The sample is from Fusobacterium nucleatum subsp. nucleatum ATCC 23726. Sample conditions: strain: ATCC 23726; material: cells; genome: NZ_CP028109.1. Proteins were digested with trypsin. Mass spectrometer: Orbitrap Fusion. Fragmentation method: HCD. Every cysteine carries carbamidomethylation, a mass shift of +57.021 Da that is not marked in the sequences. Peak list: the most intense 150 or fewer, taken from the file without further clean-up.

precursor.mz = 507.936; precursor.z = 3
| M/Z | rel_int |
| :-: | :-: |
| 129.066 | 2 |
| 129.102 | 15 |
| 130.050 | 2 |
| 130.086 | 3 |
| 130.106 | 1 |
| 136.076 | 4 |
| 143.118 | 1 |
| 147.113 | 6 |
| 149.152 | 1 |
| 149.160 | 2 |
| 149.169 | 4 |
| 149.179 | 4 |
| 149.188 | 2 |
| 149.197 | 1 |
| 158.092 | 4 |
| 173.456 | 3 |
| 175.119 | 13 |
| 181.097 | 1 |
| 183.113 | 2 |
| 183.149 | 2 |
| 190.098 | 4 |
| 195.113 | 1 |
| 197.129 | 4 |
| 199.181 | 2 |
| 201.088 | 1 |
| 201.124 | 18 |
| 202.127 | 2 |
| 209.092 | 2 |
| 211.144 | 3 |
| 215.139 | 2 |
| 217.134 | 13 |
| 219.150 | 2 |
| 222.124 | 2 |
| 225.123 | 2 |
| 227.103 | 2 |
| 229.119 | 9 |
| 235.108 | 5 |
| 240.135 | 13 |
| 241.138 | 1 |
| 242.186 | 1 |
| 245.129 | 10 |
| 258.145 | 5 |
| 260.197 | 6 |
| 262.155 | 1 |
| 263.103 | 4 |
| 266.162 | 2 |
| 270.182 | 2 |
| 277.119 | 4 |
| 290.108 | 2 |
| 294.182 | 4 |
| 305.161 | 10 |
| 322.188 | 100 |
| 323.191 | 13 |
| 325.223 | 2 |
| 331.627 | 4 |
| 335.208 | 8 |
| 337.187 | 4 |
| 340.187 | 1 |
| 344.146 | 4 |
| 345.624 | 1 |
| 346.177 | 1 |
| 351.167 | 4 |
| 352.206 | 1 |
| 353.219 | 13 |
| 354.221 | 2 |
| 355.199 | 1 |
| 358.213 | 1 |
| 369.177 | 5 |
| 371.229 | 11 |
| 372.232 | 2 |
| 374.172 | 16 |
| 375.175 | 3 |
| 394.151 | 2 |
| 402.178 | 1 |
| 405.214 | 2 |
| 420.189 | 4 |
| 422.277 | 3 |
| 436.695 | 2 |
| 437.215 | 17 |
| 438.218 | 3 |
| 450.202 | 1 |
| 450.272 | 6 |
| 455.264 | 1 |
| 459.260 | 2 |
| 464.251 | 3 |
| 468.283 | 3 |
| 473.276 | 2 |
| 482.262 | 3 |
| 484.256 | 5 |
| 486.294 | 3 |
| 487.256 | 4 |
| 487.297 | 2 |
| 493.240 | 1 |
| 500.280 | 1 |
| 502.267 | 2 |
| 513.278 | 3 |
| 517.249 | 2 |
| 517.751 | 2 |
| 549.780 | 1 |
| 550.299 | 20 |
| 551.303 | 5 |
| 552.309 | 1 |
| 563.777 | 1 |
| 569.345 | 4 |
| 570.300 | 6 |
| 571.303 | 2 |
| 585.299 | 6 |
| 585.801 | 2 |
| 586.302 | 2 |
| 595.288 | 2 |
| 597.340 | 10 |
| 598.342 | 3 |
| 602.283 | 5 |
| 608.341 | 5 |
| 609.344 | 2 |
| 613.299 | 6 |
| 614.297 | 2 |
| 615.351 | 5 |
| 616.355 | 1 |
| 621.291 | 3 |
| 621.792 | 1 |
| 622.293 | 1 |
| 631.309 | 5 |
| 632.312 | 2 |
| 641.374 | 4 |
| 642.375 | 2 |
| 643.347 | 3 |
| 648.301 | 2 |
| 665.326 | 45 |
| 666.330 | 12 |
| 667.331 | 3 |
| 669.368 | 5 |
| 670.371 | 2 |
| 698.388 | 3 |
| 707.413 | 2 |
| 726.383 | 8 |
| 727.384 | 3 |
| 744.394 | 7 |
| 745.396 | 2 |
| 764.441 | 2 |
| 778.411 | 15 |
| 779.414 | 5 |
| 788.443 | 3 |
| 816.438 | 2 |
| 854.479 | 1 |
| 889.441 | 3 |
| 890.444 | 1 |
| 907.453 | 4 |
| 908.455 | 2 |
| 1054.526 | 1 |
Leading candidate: EKIPFEIDIDFR
ID confidence: high
Mods: none; Formula: C71H108N16O21; Bond coverage: 10 of 11; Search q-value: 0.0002; Protein match: Inner membrane protein CreD (HMPREF0397_1237, D5RDF2); Residues: 211-222; Organism: Fusobacterium nucleatum; Neutral mass: 1520.786 Da; Order not fixed by the main ion series: E1-K2
Assignments:
mz,ion
158.09,y1-NH3
175.12,y1
183.15,int(IP-CO)
201.12,int(ID-CO)
202.13,int(ID-CO) isotope
211.14,int(IP)
217.13,int(PF-CO)
229.12,int(ID)
235.11,int(DF-CO)
240.14,b2-H2O
241.14,b2-H2O isotope
242.19,int(KI)
245.13,int(PF)
258.15,b2
263.10,int(DF)
277.12,int(FE)
305.16,y2-NH3
322.19,y2
323.19,y2 isotope
344.15,int(DID)
353.22,b3-H2O
354.22,b3-H2O isotope
358.21,int(IPF)
371.23,b3
372.23,b3 isotope
374.17,int(PFE)
375.18,int(PFE) isotope
420.19,y3-NH3
437.22,y3
438.22,y3 isotope
450.27,b4-H2O
468.28,b4
487.26,int(IPFE)
502.27,parent-NH3 3+
550.30,y4
551.30,y4 isotope
552.31,y4 2nd isotope
597.34,b5-H2O
598.34,b5-H2O isotope
602.28,int(PFEID)
615.35,b5
616.36,b5 isotope
648.30,y5-NH3
665.33,y5
666.33,y5 isotope
667.33,y5 2nd isotope
726.38,b6-H2O
727.38,b6-H2O isotope
744.39,b6
745.40,b6 isotope
778.41,y6
779.41,y6 isotope
889.44,y7-H2O
890.44,y7-H2O isotope
907.45,y7
908.46,y7 isotope
1054.53,y8